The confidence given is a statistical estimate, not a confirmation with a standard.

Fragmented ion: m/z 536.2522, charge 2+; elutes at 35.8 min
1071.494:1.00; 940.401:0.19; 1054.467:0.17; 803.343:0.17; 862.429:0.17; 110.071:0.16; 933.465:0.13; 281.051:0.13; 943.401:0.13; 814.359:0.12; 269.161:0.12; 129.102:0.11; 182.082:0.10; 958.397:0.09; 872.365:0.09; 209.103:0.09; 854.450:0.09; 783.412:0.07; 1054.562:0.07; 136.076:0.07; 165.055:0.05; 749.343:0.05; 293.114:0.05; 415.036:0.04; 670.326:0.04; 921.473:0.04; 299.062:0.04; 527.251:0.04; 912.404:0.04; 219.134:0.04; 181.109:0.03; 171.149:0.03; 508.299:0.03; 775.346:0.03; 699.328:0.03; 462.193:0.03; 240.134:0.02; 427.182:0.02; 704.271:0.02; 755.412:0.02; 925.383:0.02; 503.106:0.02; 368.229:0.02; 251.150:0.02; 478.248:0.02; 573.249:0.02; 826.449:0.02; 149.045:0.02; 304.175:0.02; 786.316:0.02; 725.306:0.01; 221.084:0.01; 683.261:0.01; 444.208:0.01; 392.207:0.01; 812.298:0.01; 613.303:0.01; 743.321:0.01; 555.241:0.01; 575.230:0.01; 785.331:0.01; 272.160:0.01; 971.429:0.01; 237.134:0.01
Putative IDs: {"KEDSDEVHL": 0.99}
Modifications: none; Molecular formula: C44H70N12O19; Cleavages seen: 7 of 8; Protein's organism: Homo sapiens; Measured neutral mass: 1070.490 Da
Peaks accounted for: prec at 1071.494, b8 at 940.401, b7 at 803.343, immonium H at 110.071, y8 at 943.401, y7 at 814.359, y2 at 269.161, prec-H2O²⁺ at 527.251, a8 at 912.404, a7 at 775.346, y6 at 699.328, b8-NH3²⁺ at 462.193, b2-H2O at 240.134, b6 at 704.271, y8-H2O at 925.383, y3 at 368.229, y2-H2O at 251.150, b7-NH3 at 786.316, b5 at 575.230, b7-H2O at 785.331
Probable co-eluting peptide: HAIMRSPQM, 2+, precursor 535.77. Ions: b2 at 209.103, y6 at 749.343, y7 at 862.429, b8 at 921.473, y8 at 933.465

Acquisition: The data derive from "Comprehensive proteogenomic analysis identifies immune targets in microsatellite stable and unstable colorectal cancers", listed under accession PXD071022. Species: Homo sapiens. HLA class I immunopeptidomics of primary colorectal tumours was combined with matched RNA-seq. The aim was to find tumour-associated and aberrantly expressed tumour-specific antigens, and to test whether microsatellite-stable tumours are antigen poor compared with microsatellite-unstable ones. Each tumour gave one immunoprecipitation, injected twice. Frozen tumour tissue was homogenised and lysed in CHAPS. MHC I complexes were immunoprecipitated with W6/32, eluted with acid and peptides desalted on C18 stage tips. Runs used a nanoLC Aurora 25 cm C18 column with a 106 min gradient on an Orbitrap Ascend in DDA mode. Experimental condition: material: primary tumor tissue (colon); clinical group: colorectal adenocarcinoma; extract: HLA class I peptides (W6/32 immunoprecipitation). The analysis was done without digesting the sample with a protease. Spectra from Orbitrap Ascend.